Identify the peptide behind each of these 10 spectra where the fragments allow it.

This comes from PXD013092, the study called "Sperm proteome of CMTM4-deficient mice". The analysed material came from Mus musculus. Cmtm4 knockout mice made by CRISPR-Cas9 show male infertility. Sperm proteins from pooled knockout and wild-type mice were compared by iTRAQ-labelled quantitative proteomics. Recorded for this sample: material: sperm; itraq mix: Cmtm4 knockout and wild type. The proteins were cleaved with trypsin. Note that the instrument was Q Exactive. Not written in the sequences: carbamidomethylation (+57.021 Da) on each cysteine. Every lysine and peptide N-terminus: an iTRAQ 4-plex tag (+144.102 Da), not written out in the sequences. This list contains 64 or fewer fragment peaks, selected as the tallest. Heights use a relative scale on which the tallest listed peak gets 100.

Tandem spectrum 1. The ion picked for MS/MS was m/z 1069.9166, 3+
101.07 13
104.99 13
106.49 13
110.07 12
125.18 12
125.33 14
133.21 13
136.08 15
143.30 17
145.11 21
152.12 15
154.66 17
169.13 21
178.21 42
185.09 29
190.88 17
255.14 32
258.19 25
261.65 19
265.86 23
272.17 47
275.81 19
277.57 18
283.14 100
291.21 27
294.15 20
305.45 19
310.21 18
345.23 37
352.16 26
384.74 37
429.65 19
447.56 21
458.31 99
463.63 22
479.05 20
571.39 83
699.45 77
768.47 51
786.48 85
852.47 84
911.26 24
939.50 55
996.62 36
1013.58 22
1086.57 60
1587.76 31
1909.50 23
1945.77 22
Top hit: ISLLQSPLVGATTPVPGQSMFSPANIGQPR
Confidence in the match: probable
Modifications: only the fixed ones
Molecular formula: C140[13C]3H235N38[15N]O42S
Share of listed intensity explained: 60%
Observed mass: 3206.728 Da
Ion assignments: immonium Q 101.07 | tag ion 145.11 | internal SP 185.09 | y2-NH3 255.14 | b1 258.19 | y2 272.17 | internal PGQ 283.14 | internal PLV 310.21 | b2 345.23 | b3 458.31 | b4 571.39 | b5 699.45 | b6-H2O 768.47 | b6 786.48 | y8 852.47 | y9 939.50 | b8 996.62 | y10 1086.57

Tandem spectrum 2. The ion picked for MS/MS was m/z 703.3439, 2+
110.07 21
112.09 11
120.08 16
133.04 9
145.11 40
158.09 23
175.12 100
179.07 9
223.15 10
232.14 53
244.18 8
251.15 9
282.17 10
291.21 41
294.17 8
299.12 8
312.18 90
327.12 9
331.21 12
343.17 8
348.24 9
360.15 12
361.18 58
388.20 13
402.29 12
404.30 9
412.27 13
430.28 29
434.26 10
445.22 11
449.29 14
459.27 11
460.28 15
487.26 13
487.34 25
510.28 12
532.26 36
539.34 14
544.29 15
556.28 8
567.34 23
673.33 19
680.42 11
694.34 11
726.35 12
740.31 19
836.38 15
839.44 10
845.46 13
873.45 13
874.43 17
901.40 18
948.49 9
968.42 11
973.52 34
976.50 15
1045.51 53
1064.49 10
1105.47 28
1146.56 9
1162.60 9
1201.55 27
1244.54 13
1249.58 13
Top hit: HIDLVEGDEGR with a sodium ion in place of a proton (+21.982 Da); the site is not settled
Confidence in the match: probable
Observed mass: 1404.673 Da
Ion assignments: immonium H 110.07 | immonium R-NH3 112.09 | tag ion 145.11 | y1-NH3 158.09 | y1 175.12 | y2 232.14 | b1 282.17 | y3-H2O 343.17 | y3 361.18 | b3 532.26 | parent-H2O^2 694.34 | a6 845.46 | b6 873.45 | y8 874.43 | b8 1045.51

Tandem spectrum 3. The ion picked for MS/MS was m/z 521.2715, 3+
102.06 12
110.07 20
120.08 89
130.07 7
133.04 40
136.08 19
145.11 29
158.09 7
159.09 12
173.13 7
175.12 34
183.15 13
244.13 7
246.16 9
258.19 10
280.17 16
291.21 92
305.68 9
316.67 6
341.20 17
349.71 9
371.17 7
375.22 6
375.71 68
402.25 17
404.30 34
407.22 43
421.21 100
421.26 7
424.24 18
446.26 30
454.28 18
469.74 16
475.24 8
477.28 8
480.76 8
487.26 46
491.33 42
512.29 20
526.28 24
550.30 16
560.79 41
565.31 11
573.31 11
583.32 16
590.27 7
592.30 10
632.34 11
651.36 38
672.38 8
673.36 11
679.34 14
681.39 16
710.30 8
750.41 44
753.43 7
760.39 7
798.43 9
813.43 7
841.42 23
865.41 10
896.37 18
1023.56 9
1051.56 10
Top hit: VMAWQQSVPSGAR selected as M+1
Confidence in the match: favoured
Competing matches: VMAWQQ[Deamidated]SVPSGAR (outside chance)
A deamidated peptide is hard to tell from a heavier isotope of the unmodified one.
Observed mass: 1560.793 Da (M+1 peak)
Ion assignments (first sequence): tag ion 145.11 | y1-NH3 158.09 | immonium W 159.09 | y1 175.12 | y5^2 244.13 | y2 246.16 | b2 375.22 | b3 446.26 | y5 487.26 | b4 632.34 | y7 673.36 | b5 760.39

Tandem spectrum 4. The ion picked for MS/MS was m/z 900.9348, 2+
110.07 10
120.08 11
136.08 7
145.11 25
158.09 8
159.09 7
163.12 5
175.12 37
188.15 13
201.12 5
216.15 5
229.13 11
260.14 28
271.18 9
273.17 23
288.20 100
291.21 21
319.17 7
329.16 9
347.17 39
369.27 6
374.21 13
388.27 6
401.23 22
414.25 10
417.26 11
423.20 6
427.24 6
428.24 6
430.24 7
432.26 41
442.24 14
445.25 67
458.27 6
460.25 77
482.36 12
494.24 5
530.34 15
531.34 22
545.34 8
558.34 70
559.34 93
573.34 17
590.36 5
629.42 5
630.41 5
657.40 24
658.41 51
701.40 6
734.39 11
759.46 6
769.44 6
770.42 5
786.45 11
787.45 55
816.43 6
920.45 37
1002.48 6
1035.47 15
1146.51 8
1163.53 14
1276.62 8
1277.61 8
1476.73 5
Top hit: DSLLQDGEFTM[Oxidation]DLR selected as M+1
Confidence in the match: secure
Modifications: oxidation on M11
Molecular formula: C73[13C]3H122N19[15N]O28S
Share of listed intensity explained: 45%
Observed mass: 1799.855 Da (M+1 peak)
Ion assignments: immonium F 120.08 | tag ion 145.11 | y1-NH3 158.09 | y1 175.12 | b1 260.14 | y2-NH3 271.18 | y2 288.20 | a2 319.17 | b2-H2O 329.16 | b2 347.17 | a3 432.26 | b3-H2O 442.24 | b3 460.25 | a4 545.34 | b4 573.34 | b5 701.40 | y6-CH4SO 734.39 | b6 816.43 | y8-CH4SO 920.45 | b8 1002.48 | y9-CH4SO 1035.47 | y10-CH4SO 1163.53 | y11-CH4SO 1276.62 | y11-CH4SO isotope 1277.61 | y13-CH4SO 1476.73

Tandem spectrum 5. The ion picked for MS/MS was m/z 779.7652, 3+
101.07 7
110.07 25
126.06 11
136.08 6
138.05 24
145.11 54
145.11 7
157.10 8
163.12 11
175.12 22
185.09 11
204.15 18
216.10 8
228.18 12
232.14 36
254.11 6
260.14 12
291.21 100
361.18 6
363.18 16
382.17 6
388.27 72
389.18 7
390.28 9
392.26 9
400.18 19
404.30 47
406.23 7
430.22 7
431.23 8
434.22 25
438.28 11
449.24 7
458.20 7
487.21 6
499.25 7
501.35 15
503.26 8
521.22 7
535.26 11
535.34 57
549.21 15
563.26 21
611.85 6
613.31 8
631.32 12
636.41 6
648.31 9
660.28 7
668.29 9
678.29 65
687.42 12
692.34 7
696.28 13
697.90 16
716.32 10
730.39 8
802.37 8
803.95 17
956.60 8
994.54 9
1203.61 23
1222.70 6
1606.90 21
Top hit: SPSSQVPTSVHELRPADIK selected as M+1
Confidence in the match: secure
Modifications: only the fixed ones
Molecular formula: C96[13C]6H170N28[15N]2O32
Share of listed intensity explained: 40%
Observed mass: 2336.274 Da (M+1 peak)
Ion assignments: immonium Q 101.07 | immonium H 110.07 | tag ion 145.11 | a1 204.15 | b1 232.14 | y1 291.21 | internal PSSQ 400.18 | y2 404.30 | internal LRPA 438.28 | internal PSSQV 499.25 | b4 503.26 | y9^2 611.85 | b5-H2O 613.31 | b5 631.32 | y5 687.42 | b6 730.39 | y13^2 803.95 | y7 956.60 | y9 1222.70 | y13 1606.90

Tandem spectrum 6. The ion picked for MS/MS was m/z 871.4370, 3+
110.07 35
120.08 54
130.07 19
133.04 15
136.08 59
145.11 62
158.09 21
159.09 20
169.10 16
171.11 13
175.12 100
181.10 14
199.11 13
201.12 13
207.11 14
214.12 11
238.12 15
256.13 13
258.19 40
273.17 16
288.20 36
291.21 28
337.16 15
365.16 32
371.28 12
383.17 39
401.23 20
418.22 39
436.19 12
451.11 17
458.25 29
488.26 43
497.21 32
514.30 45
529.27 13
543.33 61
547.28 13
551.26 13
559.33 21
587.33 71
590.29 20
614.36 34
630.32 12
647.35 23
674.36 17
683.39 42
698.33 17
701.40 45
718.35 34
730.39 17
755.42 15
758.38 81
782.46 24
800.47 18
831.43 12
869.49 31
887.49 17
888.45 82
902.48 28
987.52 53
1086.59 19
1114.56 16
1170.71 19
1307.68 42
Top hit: LLGDASVSFTDNCVVGIQANTER selected as M+2
Confidence in the match: secure
Modifications: only the fixed ones
Molecular formula: C107[13C]3H180N31[15N]O39S
Share of listed intensity explained: 42%
Observed mass: 2611.289 Da (M+2 peak)
Ion assignments: immonium F 120.08 | immonium C(cam) 133.04 | tag ion 145.11 | y1-NH3 158.09 | y1 175.12 | b1 258.19 | b2 371.28 | b4 543.33 | y5 590.29 | b5 614.36 | b6-H2O 683.39 | b6 701.40 | y6 718.35 | b7-H2O 782.46 | b7 800.47 | y7 831.43 | b8-H2O 869.49 | b8 887.49 | y8 888.45 | y9 987.52 | y10 1086.59

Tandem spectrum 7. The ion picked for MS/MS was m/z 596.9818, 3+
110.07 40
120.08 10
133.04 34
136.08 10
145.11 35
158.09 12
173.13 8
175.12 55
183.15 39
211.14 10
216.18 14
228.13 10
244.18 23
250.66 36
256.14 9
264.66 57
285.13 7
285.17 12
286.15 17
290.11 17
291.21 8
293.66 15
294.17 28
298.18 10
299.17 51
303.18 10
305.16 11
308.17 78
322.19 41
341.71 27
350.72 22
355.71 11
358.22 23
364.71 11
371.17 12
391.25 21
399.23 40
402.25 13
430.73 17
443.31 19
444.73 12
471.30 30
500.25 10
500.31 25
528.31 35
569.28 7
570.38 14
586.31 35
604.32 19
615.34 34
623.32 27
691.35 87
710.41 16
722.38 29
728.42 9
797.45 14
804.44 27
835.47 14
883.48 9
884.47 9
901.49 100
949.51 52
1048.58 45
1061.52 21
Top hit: VFHSLCPISW[Oxidation]VQR
Confidence in the match: probable
Modifications: oxidation on W10
Molecular formula: C79[13C]3H125N22[15N]O20S
Share of listed intensity explained: 66%
Observed mass: 1787.924 Da
Ion assignments: immonium H 110.07 | immonium F 120.08 | immonium C(cam) 133.04 | tag ion 145.11 | y1-NH3 158.09 | y1 175.12 | internal PI-CO 183.15 | internal PI 211.14 | a1 216.18 | internal VQ 228.13 | b1 244.18 | b3^2 264.66 | internal FH 285.13 | y2-H2O 285.17 | y2-NH3 286.15 | internal SW[Oxidation] 290.11 | internal PIS 298.18 | b4-H2O^2 299.17 | y2 303.18 | b4^2 308.17 | b5-H2O^2 355.71 | b5^2 364.71 | internal LCP 371.17 | b2 391.25 | y3 402.25 | b6^2 444.73 | internal PISW[Oxidation] 500.25 | a3 500.31 | b3 528.31 | y4-H2O 586.31 | y4 604.32 | b4 615.34 | y5 691.35 | b5-H2O 710.41 | b5 728.42 | y6 804.44 | y7-H2O 883.48 | y7-NH3 884.47 | y7 901.49 | y8 1061.52

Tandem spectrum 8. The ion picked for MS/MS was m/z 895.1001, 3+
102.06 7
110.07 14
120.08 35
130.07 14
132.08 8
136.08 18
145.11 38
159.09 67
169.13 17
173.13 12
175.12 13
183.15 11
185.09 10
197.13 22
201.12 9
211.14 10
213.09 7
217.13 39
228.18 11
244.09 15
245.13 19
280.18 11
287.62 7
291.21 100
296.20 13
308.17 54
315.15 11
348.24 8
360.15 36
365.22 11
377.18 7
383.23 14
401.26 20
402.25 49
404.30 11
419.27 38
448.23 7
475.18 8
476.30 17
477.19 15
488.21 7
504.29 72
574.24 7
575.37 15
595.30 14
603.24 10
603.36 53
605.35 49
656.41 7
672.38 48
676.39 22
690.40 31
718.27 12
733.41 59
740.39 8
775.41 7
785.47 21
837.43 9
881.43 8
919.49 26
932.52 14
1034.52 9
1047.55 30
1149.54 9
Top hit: YPVVSIEDPFDQDDWGAWQK
Confidence in the match: secure
Modifications: only the fixed ones
Molecular formula: C119[13C]6H175N27[15N]2O37
Share of listed intensity explained: 85%
Observed mass: 2682.278 Da
Ion assignments: immonium E 102.06 | immonium F 120.08 | immonium Y 136.08 | tag ion 145.11 | immonium W 159.09 | internal PV-CO 169.13 | internal SI-CO 173.13 | internal DP-CO 185.09 | internal PV 197.13 | internal SI 201.12 | internal DP 213.09 | internal PF-CO 217.13 | internal DQ 244.09 | internal PF 245.13 | a1 280.18 | y1 291.21 | internal PVV 296.20 | b1 308.17 | internal WQ 315.15 | internal DPF 360.15 | internal PVVS 383.23 | y2-H2O 401.26 | y2-NH3 402.25 | y2 419.27 | internal DPFD 475.18 | a3 476.30 | internal PFDQ 488.21 | b3 504.29 | a4 575.37 | internal PFDQD 603.24 | b4 603.36 | y3 605.35 | b5-H2O 672.38 | y4 676.39 | b5 690.40 | internal PFDQDD 718.27 | y5 733.41 | b6-H2O 785.47 | y6 919.49 | b7 932.52 | y7 1034.52 | b8 1047.55 | y8 1149.54

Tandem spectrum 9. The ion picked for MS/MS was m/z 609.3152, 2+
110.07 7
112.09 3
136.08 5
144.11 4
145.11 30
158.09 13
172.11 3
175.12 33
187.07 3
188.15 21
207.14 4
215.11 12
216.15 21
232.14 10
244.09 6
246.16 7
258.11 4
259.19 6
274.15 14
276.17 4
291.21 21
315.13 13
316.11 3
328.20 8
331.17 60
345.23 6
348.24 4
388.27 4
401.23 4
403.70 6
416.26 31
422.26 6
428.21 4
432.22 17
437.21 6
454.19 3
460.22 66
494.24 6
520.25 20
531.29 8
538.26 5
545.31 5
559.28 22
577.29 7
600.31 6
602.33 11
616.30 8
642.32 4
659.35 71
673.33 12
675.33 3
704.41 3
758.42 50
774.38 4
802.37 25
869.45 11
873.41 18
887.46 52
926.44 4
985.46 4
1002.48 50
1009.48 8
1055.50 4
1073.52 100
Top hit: ADEVGGEALGR
Confidence in the match: secure
Modifications: only the fixed ones
Molecular formula: C47[13C]3H84N15[15N]O19
Share of listed intensity explained: 72%
Observed mass: 1216.616 Da
Ion assignments: immonium R-NH3 112.09 | tag ion 145.11 | y1-NH3 158.09 | y1 175.12 | internal GE 187.07 | a1 188.15 | y2-NH3 215.11 | b1 216.15 | y2 232.14 | internal GGE 244.09 | internal GEA 258.11 | internal GGEA 315.13 | y3-NH3 328.20 | b2 331.17 | y3 345.23 | y4 416.26 | a3 432.22 | b3 460.22 | a4 531.29 | y5 545.31 | b4 559.28 | parent-H2O^2 600.31 | y6 602.33 | b5 616.30 | y7-NH3 642.32 | y7 659.35 | b6 673.33 | y8 758.42 | a7 774.38 | b7 802.37 | y9-H2O 869.45 | b8 873.41 | y9 887.46 | y10-NH3 985.46 | y10 1002.48

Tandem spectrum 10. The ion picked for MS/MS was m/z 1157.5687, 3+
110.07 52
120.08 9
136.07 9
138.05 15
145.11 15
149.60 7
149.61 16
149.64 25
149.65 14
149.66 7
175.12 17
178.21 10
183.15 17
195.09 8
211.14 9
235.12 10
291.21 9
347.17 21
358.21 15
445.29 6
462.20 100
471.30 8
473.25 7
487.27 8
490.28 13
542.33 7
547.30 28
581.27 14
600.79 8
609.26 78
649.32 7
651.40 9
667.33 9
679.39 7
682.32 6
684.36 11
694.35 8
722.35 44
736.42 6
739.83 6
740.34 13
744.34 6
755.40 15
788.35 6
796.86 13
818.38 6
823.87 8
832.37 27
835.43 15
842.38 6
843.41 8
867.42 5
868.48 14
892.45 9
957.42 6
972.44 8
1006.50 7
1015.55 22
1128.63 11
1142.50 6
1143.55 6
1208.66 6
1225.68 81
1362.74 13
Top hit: SDDFLLGNHGYDNALAEMHPIFLAHGPAFR selected as M+1
Confidence in the match: secure
Modifications: only the fixed ones
Molecular formula: C155[13C]3H229N42[15N]O44S
Share of listed intensity explained: 81%
Observed mass: 3469.684 Da (M+1 peak)
Ion assignments: immonium H 110.07 | immonium F 120.08 | immonium Y 136.07 | tag ion 145.11 | y1 175.12 | internal PI-CO 183.15 | internal HG 195.09 | internal PI 211.14 | internal HP 235.12 | b2 347.17 | internal PIF 358.21 | b3 462.20 | internal PIFL 471.30 | y4-NH3 473.25 | y4 490.28 | internal PIFLA 542.33 | y5 547.30 | a4 581.27 | b10^2 600.79 | b4 609.26 | y6-NH3 667.33 | internal PIFLAH 679.39 | b11^2 682.32 | y6 684.36 | a5 694.35 | b5 722.35 | b12^2 739.83 | b12^2 isotope 740.34 | y7 755.40 | b13-NH3^2 788.35 | b13^2 796.86 | b14-NH3^2 823.87 | b14^2 832.37 | b6 835.43 | y8 868.48 | b7 892.45 | b8 1006.50 | y9 1015.55 | y10 1128.63 | b9 1143.55 | y11-NH3 1208.66 | y11 1225.68 | y12 1362.74